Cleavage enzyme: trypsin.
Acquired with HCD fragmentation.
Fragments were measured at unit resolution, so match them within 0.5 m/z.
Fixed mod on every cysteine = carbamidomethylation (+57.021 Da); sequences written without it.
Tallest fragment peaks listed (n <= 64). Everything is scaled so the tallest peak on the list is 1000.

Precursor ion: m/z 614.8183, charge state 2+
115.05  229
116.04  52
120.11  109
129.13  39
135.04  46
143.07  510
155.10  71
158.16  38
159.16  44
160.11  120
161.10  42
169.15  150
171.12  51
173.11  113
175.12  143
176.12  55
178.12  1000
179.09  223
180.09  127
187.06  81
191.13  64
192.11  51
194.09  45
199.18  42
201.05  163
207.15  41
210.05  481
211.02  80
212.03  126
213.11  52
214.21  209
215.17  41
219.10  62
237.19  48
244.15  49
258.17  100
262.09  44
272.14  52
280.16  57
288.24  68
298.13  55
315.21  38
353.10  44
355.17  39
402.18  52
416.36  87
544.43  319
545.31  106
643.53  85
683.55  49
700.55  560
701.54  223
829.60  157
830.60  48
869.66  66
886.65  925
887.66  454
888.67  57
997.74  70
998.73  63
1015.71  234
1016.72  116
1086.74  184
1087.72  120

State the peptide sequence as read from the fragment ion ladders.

The precursor's neutral mass is 1227.622 Da, given m/z 614.8183 and charge 2+.

From a start of water plus a proton (19.018), the y ions read from the C-terminal end:
y1 175.12: +156.10 = R
y2 288.24: +113.12 = L/I
y3 416.36: +128.12 = K/Q
y4 544.43: +128.07 = K/Q
y5 643.53: +99.10 = V
y6 700.55: +57.02 = G
y7 829.60: +129.05 = E
y8 886.65: +57.05 = G
y9 1015.71: +129.06 = E
y10 1086.74: +71.03 = A
Step from the last y ion to MH+: 141.89 = perhaps A + A

Beginning at a proton (1.007), read the b ions from the N-terminus:
b2 143.07: +142.06 = perhaps A + A
b3 214.21: +71.14 = A

Together the steps give {142.06}AEGEGV(K/Q)(K/Q)LR, with each open stretch written as its mass. Each L may be isoleucine.

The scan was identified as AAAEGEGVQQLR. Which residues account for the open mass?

The gap of 142.06 is AA, calculated 142.074.
The whole peptide comes to 1227.621 Da, against 1227.622 measured.

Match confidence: 99%
Annotation: b2 (143.07); y1-NH3 (158.16); y1 (175.12); b3 (214.21); y2 (288.24); a4 (315.21); y3 (416.36); y4 (544.43); y4 isotope (545.31); y5 (643.53); y6-NH3 (683.55); y6 (700.55); y6 isotope (701.54); y7 (829.60); y7 isotope (830.60); y8-NH3 (869.66); y8 (886.65); y8 isotope (887.66); y9-H2O (997.74); y9 (1015.71); y9 isotope (1016.72); y10 (1086.74); y10 isotope (1087.72)